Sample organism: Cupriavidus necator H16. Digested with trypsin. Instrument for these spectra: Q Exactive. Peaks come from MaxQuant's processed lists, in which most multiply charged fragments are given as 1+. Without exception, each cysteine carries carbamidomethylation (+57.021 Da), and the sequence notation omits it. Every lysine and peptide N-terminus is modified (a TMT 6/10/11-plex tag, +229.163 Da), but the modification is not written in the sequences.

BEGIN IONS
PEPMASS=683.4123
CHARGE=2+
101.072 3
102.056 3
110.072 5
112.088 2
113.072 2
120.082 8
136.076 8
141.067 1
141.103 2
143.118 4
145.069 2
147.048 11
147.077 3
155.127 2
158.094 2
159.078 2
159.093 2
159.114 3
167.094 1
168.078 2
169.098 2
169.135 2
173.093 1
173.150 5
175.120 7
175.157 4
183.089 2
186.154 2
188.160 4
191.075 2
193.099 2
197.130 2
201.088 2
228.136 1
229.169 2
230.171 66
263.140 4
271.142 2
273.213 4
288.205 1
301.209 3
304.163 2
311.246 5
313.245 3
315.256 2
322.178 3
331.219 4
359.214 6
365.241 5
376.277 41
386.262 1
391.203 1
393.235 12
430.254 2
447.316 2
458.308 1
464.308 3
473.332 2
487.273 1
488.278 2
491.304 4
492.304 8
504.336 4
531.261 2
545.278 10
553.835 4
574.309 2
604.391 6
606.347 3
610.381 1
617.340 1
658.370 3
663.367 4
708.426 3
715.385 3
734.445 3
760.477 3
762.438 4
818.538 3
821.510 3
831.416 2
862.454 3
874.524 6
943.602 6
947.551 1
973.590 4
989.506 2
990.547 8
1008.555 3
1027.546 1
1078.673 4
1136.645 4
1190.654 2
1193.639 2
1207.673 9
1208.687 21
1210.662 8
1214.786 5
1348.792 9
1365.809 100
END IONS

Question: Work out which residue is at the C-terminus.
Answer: Lysine, K.

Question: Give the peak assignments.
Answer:
* 376.277 = y1
* 491.304 = y2
* 604.391 = y3
* 760.477 = y5
* 874.524 = y6
* 973.590 = y7
* 393.235 = b1
* 492.304 = b2
* 606.347 = b3
* 663.367 = b4
* 762.438 = b5
* 990.547 = b7
* 365.241 = a1
* 464.308 = a2
* 734.445 = a5
* 271.142 = VNG internal
* 136.076 = immonium Y
* 230.171 = cleaved tag

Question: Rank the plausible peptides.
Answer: YVNGVLDK, probability 99%

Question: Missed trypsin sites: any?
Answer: No missed sites.

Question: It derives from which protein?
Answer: Transcription antitermination protein NusB (nusB, Q0K7T8), residues 151 to 158.